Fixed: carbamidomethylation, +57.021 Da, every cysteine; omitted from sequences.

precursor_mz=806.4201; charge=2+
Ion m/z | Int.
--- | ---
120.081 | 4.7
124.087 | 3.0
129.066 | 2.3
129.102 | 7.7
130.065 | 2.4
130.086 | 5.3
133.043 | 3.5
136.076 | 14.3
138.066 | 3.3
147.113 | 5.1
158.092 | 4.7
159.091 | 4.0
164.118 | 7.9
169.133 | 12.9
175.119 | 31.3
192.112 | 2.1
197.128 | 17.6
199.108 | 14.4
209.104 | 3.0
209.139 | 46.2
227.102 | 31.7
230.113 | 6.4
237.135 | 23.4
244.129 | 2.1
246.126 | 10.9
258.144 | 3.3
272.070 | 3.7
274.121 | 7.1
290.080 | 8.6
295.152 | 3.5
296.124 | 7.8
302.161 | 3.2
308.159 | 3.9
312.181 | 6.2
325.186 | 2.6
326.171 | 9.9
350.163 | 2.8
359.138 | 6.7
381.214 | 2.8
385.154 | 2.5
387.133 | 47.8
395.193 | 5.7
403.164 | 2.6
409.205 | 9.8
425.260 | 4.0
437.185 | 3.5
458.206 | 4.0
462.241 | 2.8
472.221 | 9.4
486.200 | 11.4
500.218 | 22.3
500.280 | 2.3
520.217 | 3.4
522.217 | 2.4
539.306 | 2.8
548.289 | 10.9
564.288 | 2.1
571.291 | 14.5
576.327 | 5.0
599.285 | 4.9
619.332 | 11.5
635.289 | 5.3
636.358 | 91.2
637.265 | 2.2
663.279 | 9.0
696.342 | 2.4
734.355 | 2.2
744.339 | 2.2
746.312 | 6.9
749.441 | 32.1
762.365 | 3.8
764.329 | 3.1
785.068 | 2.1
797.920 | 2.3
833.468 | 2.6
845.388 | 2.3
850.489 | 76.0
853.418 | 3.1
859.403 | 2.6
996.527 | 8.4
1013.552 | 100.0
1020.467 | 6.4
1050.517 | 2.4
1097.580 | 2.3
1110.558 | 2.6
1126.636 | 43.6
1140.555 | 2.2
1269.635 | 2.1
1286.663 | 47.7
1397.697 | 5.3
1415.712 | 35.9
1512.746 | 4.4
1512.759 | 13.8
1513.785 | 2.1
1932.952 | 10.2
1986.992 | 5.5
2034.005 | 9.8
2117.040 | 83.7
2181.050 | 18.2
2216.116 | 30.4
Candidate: VPECLYTLPNLHR
Match confidence: 99%
Modified residues: only the fixed ones
Chemical formula: C72H114N20O20S
Theoretical neutral mass: 1610.8239 Da
Intensity explained: 65%
Backbone bonds with an ion: 12 of 12
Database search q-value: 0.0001
Protein: Protein flightless-1 homolog (Flii, Q5RKI5)
Location: 238-250
Protein's organism: Rattus norvegicus
Order taken from the database: none
Interpreted peaks: 133.043 is Imm-C(cam), 136.076 is Imm-Y, 158.092 is y1-NH3, 169.133 is a2, 175.119 is y1, 197.128 is b2, 199.108 is internal PE-CO, 227.102 is internal PE, 246.126 is internal CL-CO, 272.070 is internal EC-H2O, 274.121 is internal CL, 290.080 is internal EC, 295.152 is y2-NH3, 308.159 is b3-H2O, 312.181 is y2, 325.186 is internal LPN, 326.171 is b3, 385.154 is internal ECL-H2O, 387.133 is internal PEC, 403.164 is internal ECL, 425.260 is y3, 437.185 is internal CLY, 458.206 is a4, 486.200 is b4, 500.218 is internal PECL, 539.306 is y4, 571.291 is a5, 599.285 is b5, 619.332 is y5-NH3, 636.358 is y5, 663.279 is internal PECLY, 744.339 is b6-H2O, 749.441 is y6, 764.329 is internal PECLYT, 833.468 is y7-NH3, 845.388 is b7-H2O, 850.489 is y7, 996.527 is y8-NH3, 1013.552 is y8, 1126.636 is y9, 1269.635 is y10-NH3, 1286.663 is y10, 1397.697 is y11-H2O, 1415.712 is y11, 1512.759 is y12

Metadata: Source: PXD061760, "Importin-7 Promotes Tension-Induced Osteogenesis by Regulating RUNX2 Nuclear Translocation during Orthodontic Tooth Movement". Sample from Rattus norvegicus. Recorded for this sample: material: bone marrow mesenchymal stem cells (lysate); pull-down: IgG control; extract: immunoprecipitate. The protease here was trypsin. Spectrometer: Q Exactive. Peaks come from MaxQuant's processed lists, in which most multiply charged fragments are given as 1+.